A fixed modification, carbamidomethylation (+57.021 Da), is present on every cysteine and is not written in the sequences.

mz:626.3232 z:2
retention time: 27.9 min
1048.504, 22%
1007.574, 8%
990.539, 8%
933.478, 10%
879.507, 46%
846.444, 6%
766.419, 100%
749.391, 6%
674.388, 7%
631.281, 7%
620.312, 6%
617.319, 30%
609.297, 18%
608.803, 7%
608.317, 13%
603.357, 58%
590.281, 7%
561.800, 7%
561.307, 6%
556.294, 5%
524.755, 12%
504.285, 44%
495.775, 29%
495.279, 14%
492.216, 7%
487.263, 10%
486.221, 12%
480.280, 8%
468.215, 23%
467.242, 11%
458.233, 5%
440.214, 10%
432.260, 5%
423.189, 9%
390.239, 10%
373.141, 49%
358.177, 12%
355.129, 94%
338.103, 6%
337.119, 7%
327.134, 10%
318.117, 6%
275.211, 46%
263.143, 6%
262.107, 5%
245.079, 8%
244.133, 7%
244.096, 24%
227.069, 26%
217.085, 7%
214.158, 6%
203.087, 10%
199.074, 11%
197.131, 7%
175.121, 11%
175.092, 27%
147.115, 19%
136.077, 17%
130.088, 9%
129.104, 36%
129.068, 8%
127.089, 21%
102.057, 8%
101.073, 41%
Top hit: EDQLYVNDKK, probability 0.99
Calculated monoisotopic mass: 1250.6143 Da | Share of listed intensity explained: 74% | Backbone bonds with an ion: 9 of 9 | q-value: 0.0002 | Observed mass: 1250.632 Da | Residues whose order the peaks leave open: none
Ion assignments: imm Q (101.073), a1 (102.057), y1-H2O (129.104), y1-NH3 (130.088), imm Y (136.077), y1 (147.115), a2 (217.085), b2-H2O (227.069), int(DQ) (244.096), int(DK) (244.133), b2 (245.079), int(YV) (263.143), y2 (275.211), b3-H2O (355.129), int(NDK) (358.177), b3 (373.141), y3 (390.239), a4 (458.233), b4-H2O (468.215), b4 (486.221), y4-NH3 (487.263), int(YVND) (492.216), y8-H2O++ (495.279), y8-NH3++ (495.775), y4 (504.285), y9++ (561.800), y5 (603.357), parent-H2O++ (617.319), b5-H2O (631.281), y6-NH3 (749.391), y6 (766.419), y7 (879.507), y8-NH3 (990.539), y8 (1007.574)
Another precursor seems to contribute: AMDSGDIEKER, 2+, precursor 625.80. Ions: y1 (175.121), b2 (203.087), b3 (318.117), y3 (432.260), y4 (561.307), y5 (674.388), y7 (846.444), y8 (933.478), y9 (1048.504)

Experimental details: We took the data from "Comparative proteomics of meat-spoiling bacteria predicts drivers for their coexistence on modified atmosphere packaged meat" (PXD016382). Digestion: trypsin. Run on Q Exactive HF-X, fragmented with HCD.